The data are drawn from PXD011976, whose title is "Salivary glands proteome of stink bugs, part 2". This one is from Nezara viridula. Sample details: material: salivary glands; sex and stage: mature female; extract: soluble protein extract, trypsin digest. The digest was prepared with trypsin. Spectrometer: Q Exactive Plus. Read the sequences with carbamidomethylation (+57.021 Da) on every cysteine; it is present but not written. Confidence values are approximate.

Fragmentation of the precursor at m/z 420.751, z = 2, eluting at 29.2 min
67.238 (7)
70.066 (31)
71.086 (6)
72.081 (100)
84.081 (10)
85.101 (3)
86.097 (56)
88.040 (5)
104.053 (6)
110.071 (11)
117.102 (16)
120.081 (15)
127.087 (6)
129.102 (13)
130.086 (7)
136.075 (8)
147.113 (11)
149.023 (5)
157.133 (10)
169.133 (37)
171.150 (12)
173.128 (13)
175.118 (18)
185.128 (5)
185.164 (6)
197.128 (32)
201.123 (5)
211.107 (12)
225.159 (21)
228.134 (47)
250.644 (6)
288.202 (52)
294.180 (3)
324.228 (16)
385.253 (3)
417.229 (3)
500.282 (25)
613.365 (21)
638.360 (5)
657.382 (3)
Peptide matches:
- VQLPDLR - 80%
Fragment matches: y1 175.118, y2 288.202, y4 500.282, y4++ 250.644, y5 613.365, b2 228.134, b2-NH3 211.107, imm. P 70.066, imm. V 72.081, imm. L/I 86.097, imm. D 88.040